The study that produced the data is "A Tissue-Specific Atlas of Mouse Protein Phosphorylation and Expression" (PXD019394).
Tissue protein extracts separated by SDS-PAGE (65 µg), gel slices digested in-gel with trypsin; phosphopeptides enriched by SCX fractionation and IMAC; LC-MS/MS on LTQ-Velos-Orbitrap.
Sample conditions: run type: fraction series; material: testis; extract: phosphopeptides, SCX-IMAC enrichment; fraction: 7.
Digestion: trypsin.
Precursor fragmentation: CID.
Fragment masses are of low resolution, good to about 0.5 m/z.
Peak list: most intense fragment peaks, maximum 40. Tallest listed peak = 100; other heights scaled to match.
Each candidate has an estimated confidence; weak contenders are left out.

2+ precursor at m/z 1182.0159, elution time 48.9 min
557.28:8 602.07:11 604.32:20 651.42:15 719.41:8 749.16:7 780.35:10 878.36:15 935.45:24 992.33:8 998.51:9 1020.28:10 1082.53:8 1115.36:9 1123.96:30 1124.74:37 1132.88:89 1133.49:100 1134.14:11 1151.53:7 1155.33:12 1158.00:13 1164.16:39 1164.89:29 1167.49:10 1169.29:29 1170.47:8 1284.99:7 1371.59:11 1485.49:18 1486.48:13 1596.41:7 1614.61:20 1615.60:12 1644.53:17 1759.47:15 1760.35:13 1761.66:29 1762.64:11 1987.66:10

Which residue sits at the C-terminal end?
Arginine (R).

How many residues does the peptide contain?
21 amino acid residues.

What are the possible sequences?
AHS(ph)LLFENSDSFSEDTGTLGR [very strong]

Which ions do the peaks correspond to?
- b5, 602.07
- y6, 604.32
- b6-H3PO4, 651.42
- y7, 719.41
- b6, 749.16
- b7-H3PO4, 780.35
- b7, 878.36
- y9, 935.45
- b8, 992.33
- y10, 1082.53
- p-H3PO4^2, 1133.49
- y11-H2O, 1151.53
- y11, 1169.29
- y11 13C, 1170.47
- y13, 1371.59
- y14, 1485.49
- y14 13C, 1486.48
- y15-H2O, 1596.41
- y15, 1614.61
- y15 13C, 1615.60
- b14, 1644.53
- b15, 1759.47
- b15 13C, 1760.35
- y16, 1761.66
- y18, 1987.66

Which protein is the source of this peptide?
Phosphatase and actin regulator 4 (Phactr4, Q501J7), residues 434 to 454.

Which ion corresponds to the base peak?
Peak m/z 1133.49 -> p-H3PO4^2: the whole peptide after loss of phosphoric acid.

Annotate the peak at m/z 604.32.
The ion y6 accounts for m/z 604.32: the last 6 residues (TGTLGR), charge 1+.

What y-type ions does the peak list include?
y6, y7, y9, y10, y11, y13, y14, y15, y16 and y18.